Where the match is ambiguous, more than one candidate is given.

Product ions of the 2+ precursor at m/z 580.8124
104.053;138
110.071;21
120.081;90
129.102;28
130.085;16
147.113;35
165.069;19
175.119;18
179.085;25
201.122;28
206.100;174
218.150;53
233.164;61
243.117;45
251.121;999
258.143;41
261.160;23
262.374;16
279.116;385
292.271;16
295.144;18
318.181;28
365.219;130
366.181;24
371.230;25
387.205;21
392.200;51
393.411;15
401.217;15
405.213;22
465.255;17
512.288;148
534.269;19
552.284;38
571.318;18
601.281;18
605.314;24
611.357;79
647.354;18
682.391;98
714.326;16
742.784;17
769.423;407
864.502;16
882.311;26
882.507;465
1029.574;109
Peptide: MFLSAVFFAK
Confidence in the match: near certain
Alternative assignments: none found
Modified residues: none
Chemical formula: C58H85N11O12S
Theoretical neutral mass: 1159.6100 Da
Error: +0.2 ppm
Share of listed intensity explained: 86%
Bonds covered: 9 of 9
Residues the ladder does not order: none
Fragment matches: a2+ = 251.12; y8+ = 882.51; y7+ = 769.42; b2+ = 279.12; y4+ = 512.29; imm(M) = 104.05; y3+ = 365.22; y9+ = 1029.57; y6+ = 682.39; imm(F) = 120.08; y5+ = 611.36; internal FL-CO = 233.16; y2+ = 218.15; b3+ = 392.20; internal SAV = 258.14; y1+ = 147.11; y2-NH3+ = 201.12; y1-H2O+ = 129.10; internal AVF = 318.18; internal LSAV = 371.23; internal FFA = 366.18; internal FL = 261.16; internal SAVF = 405.21; internal FF = 295.14; y8-H2O+ = 864.50; y1-NH3+ = 130.09

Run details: Sample details: run type: standard. Note that fragmentation was by HCD. Sample: chemically synthesised peptides.